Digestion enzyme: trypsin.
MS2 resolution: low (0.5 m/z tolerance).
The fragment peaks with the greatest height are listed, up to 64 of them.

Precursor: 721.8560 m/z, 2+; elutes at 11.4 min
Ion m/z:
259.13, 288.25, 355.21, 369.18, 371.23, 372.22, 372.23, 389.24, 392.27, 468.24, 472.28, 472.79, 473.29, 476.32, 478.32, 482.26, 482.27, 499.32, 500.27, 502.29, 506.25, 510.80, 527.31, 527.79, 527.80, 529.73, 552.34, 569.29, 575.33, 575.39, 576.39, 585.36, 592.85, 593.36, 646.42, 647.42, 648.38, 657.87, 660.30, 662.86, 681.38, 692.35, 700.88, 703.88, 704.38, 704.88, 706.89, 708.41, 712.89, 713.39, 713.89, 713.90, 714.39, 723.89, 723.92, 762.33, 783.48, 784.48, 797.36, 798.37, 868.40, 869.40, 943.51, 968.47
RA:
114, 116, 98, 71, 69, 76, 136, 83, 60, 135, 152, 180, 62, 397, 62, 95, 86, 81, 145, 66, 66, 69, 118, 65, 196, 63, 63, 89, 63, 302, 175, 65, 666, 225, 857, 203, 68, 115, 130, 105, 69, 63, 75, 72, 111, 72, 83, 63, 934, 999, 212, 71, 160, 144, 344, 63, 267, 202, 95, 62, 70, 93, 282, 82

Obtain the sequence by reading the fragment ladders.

In neutral form, the 2+ precursor at m/z 721.8560 has a mass of 1441.697 Da.

Take water plus a proton (19.018) as the start and read the y series from the C-terminus:
y2 288.25: +269.23 = a gap that may be L/I + R (this step gives no order)
y3 389.24: +100.99 = T
y4 476.32: +87.08 = S
y5 575.39: +99.07 = V
y6 646.42: +71.03 = A
y7 783.48: +137.06 = H
y8 943.51: +160.03 = C(+57.02)
What remains between the final y ion and the whole peptide (MH+)? 499.19 = residues not identified by this step

b series (read from the N-terminus; start 1.007, a proton):
b2 259.13: +258.12 = a mass that would fit E + E
b3 372.23: +113.10 = L/I
b4 500.27: +128.04 = K/Q
b5 660.30: +160.03 = C(+57.02)
b6 797.36: +137.06 = H
b7 868.40: +71.04 = A

Sequence with mass gaps: [258.12]L(K/Q)C[Carbamidomethyl]HAVST[269.23]. Mass does not tell L from I, so L stands for either.

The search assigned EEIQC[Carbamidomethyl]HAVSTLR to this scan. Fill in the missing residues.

- EE: calculated 258.085, observed 258.12
- LR: calculated 269.185, observed 269.23
Its calculated mass is 1441.698 Da, and the precursor gives 1441.697.

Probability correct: 99%
Peak labels: {"b2": 259.13, "y2": 288.25, "y3-H2O": 371.23, "b3": 372.23, "y3": 389.24, "y7^2": 392.27, "a4 or y8^2": 472.28, "y4": 476.32, "b4-H2O": 482.26, "b4": 500.27, "y5": 575.39, "y10^2": 592.85, "y6": 646.42, "y6 13C": 647.42, "b5": 660.30, "precursor-H2O^2": 712.89, "y7": 783.48, "b6": 797.36, "b6 13C": 798.37, "b7": 868.40, "y8": 943.51}